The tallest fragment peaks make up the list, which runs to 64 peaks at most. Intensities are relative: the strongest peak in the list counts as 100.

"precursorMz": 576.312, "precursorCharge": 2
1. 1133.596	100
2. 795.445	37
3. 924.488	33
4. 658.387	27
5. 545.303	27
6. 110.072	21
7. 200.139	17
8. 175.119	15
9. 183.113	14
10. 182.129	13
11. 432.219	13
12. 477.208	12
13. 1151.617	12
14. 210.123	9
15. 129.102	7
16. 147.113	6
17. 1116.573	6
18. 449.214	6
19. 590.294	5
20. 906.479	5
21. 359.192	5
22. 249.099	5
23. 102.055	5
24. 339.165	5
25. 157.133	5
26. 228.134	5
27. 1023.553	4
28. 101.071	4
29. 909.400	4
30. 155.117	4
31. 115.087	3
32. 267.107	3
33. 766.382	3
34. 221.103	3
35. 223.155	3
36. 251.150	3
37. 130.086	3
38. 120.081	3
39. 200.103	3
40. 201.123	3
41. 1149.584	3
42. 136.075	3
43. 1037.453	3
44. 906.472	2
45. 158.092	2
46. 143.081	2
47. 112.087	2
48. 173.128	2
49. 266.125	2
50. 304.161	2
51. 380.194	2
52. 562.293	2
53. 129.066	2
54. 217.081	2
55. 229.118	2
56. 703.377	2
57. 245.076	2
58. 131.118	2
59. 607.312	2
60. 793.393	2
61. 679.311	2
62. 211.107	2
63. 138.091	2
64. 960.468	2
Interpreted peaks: {"y1": 175.119, "y2": 304.161, "y3": 432.219, "y4": 545.303, "y5": 658.387, "y6": 795.445, "y7": 924.488, "y8": 1023.553, "b2": 228.134, "b5": 607.312, "y1-NH3": 158.092, "y7-H2O": 906.479, "b2-H2O": 210.123, "b2-NH3": 211.107, "b3-H2O": 339.165, "b4-NH3": 477.208, "b5-NH3": 590.294, "b6-NH3": 703.377, "b8-NH3": 960.468, "a1": 101.071, "a2": 200.139, "precursor": 1151.617, "internal-VE-CO": 201.123, "internal-HL-CO": 223.155, "internal-VE": 229.118, "internal-EH-H2O": 249.099, "internal-HL": 251.150, "internal-EH": 267.107, "internal-EHL": 380.194, "imm. E": 102.055, "imm. H": 110.072, "imm. R-NH3": 112.087}
Matches:
  QVEHLIQER (prob. 0.99)
Mods: none
Monoisotopic mass: 1150.6095 Da
Backbone bonds with an ion: 8 of 8
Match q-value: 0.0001
Protein: Creatine kinase S-type, mitochondrial (ckmt2a, A0A2R9YJH5)
Species: Danio rerio
Precursor neutral mass: 1150.609 Da
Order not shown by the fragments: none

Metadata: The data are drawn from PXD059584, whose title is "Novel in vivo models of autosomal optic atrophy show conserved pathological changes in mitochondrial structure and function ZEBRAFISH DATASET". This one is from Danio rerio. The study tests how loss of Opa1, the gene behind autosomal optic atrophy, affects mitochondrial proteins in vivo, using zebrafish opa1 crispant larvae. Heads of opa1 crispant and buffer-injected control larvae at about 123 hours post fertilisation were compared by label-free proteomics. The sample: material: larval heads. The peptides result from digestion with trypsin. Instrument used: Q Exactive. Fragments with a clear isotope pattern were recalculated as singly charged ions.